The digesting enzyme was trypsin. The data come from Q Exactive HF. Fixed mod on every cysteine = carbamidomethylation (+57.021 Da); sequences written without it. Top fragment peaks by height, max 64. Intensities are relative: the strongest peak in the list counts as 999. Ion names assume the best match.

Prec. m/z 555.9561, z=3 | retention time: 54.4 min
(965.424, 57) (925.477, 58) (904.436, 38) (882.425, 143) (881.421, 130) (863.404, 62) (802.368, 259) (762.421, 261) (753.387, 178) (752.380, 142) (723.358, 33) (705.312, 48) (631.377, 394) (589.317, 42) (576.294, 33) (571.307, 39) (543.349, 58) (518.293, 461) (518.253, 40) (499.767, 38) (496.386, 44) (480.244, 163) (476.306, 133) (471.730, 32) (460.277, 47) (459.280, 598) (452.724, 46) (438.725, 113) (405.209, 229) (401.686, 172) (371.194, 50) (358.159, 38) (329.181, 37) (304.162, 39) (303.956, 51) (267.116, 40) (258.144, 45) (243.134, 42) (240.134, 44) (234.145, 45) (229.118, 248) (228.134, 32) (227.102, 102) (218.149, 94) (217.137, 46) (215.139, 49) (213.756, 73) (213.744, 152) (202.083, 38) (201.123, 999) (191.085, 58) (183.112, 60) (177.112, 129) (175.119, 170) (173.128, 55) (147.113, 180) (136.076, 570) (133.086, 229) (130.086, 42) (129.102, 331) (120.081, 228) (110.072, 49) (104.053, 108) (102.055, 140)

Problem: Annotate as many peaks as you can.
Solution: y1+ +R at 175.12, y2+ +E at 304.16, y3+ +T at 405.21, y4+ +L at 518.29, y5+ +L at 631.38, y6+ +M at 762.42, y7+ +Y at 925.48, y9++ +PE at 576.29, b2+ +KE at 258.14, b6++ at 371.19, b7+ +Y at 904.44, b7++ at 452.72, b8++ +M at 518.25, b2-H2O+ at 240.13, b6-H2O+ at 723.36, imm E at 102.06, imm M at 104.05, imm Y at 136.08

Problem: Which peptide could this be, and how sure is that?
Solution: KEKEPEYMLLTER - 99%

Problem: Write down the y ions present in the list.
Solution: y1, y2, y3, y4, y5, y6, y7 and y9.

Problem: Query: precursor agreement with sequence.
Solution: Calculated m/z 555.9554 implies an error of +1.3 ppm.

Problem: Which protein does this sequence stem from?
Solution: Double-stranded RNA-binding protein Staufen homolog 1 (Stau1, Q9Z108), residues 209 to 221.

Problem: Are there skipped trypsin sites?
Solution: 2, namely after K1 and K3.